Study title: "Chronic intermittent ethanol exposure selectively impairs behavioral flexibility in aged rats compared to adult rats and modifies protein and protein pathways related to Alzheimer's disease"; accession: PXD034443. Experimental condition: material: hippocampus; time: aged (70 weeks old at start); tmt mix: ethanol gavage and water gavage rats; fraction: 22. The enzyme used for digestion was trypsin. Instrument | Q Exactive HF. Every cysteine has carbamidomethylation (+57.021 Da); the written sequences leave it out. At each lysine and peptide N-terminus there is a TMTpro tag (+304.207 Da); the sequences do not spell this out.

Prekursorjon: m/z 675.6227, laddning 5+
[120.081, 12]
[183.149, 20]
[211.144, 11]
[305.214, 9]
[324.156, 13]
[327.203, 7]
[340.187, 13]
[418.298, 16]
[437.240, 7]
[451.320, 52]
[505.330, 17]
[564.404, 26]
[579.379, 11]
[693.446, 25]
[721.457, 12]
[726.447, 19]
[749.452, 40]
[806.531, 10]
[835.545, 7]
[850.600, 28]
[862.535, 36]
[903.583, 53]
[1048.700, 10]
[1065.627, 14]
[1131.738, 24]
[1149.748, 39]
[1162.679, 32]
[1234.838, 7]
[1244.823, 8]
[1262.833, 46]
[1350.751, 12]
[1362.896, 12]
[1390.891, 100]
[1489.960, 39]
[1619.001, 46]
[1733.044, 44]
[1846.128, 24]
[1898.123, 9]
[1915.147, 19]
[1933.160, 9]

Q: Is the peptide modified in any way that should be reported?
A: No, there is none to report.

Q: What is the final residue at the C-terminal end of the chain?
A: Lysine (K)

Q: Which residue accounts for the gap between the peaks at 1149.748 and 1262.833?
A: Taking the difference yields 113.085, in agreement with leucine or isoleucine (L/I), residue mass 113.084.

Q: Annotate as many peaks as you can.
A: 451.32: y1; 564.40: y2; 693.45: y3; 806.53: y4; 903.58: y5; 418.30: b1; 850.60: b2; 1048.70: b4; 1149.75: b5; 1262.83: b6; 1390.89: b7; 1489.96: b8; 1619.00: b9; 1733.04: b10; 1846.13: b11; 1933.16: b12; 1131.74: b5-H2O; 1244.82: b6-H2O; 1915.15: b12-H2O; 1234.84: a6; 1362.90: a7; 183.15: int(PL-CO); 211.14: int(PL); 327.20: int(IGGV); 340.19: int(PLE); 305.21: tag ion

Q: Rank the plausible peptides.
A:
* IKPTTLQVENISIGGVLVPLELK [99%]

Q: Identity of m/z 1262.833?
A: The ion b6 gives the peak at m/z 1262.833; it corresponds to the first 6 residues (IKPTTL), charge 1+.

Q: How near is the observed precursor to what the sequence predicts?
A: Theoretical m/z 675.6229; mass error -0.3 ppm.